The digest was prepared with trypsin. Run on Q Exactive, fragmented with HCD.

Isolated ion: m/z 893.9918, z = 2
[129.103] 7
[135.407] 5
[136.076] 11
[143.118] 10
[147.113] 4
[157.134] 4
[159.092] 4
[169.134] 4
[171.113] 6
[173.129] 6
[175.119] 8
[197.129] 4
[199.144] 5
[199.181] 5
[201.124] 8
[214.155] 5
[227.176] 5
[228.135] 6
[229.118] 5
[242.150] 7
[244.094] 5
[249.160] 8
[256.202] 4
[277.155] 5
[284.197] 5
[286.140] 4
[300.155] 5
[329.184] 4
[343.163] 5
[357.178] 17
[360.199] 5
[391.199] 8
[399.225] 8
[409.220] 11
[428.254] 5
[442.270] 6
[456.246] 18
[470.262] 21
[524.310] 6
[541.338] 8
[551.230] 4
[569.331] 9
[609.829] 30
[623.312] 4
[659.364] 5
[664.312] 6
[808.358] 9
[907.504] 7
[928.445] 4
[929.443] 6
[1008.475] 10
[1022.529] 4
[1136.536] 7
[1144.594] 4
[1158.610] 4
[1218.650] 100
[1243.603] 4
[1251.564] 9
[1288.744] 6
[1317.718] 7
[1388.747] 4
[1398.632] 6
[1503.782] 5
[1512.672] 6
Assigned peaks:
m/z 175.119: y1+ +R
m/z 409.220: y3+ +FS
m/z 623.312: y5+ +VD
m/z 907.504: y7+ +K(cam)V
m/z 1022.529: y8+ +D
m/z 1218.650: y10+ +PV
m/z 609.829: y10++
m/z 1317.718: y11+ +V
m/z 659.364: y11++
m/z 1388.747: y12+ +A
m/z 1503.782: y13+ +D
m/z 171.113: b2+ +GL
m/z 284.197: b3+ +I
m/z 399.225: b4+ +D
m/z 470.262: b5+ +A
m/z 569.331: b6+ +V
m/z 143.118: a2+
m/z 256.202: a3+
m/z 442.270: a5+
m/z 541.338: a6+
m/z 169.134: int. VP-CO
m/z 197.129: int. VP
m/z 199.144: int. VV
m/z 199.181: int. LI-CO
m/z 201.124: int. ID-CO
m/z 227.176: int. LI
m/z 229.118: int. ID
m/z 286.140: int. DAV
m/z 300.155: int. IDA
Peptide call: GLIDAVPVDK(cam)VVDFSR
Conf.: 0.70
Precursor neutral mass: 1785.969 Da